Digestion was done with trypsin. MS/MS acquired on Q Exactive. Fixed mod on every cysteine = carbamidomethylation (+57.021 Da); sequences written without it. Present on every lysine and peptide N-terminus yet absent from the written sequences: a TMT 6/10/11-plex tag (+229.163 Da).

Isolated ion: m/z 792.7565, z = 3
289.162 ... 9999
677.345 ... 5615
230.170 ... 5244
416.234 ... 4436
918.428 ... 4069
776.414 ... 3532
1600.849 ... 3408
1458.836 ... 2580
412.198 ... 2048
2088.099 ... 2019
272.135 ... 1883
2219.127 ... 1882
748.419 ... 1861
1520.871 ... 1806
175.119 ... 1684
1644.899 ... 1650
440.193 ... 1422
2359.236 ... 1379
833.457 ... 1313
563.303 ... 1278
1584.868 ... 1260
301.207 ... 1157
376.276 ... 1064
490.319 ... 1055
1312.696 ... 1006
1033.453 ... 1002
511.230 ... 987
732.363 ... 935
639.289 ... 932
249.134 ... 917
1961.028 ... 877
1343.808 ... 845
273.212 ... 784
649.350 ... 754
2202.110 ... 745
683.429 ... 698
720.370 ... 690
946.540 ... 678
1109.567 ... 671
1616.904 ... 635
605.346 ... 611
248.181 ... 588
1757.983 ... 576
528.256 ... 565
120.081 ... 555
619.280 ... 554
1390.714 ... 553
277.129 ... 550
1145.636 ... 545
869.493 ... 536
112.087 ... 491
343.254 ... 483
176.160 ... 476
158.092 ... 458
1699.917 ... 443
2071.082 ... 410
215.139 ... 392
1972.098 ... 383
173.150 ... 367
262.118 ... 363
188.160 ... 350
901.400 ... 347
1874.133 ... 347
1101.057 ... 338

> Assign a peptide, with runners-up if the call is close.
- ADFNVPLKDGEITNDNR | 99%

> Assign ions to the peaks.
y2	289.162
b4	677.345
whole tag	230.170
b2	416.234
y8	918.428
b5	776.414
y12	1600.849
b9	1458.836
b15	2088.099
y2-NH3	272.135
a5	748.419
y1	175.119
b11	1644.899
b3	563.303
b1	301.207
y9	1033.453
y6	732.363
y15	1961.028
b8	1343.808
a1	273.212
a4	649.350
internal PLKD	683.429
a11	1616.904
b12	1757.983
immonium F	120.081
y5	619.280
y10	1390.714
internal PLKDGE	869.493
immonium R-NH3	112.087
y1-NH3	158.092
y13	1699.917
b15-NH3	2071.082
internal IT	215.139
internal FN	262.118
y8-NH3	901.400

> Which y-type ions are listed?
y1, y2, y5, y6, y8, y9, y10, y12, y13 and y15.

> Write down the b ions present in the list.
b1, b2, b3, b4, b5, b8, b9, b11, b12 and b15.

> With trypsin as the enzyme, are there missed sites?
The peptide has 1, after K8.

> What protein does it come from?
Phosphoglycerate kinase (pgk, P68820), residues 20 to 36; the same sequence is also encoded elsewhere (other genes: 1).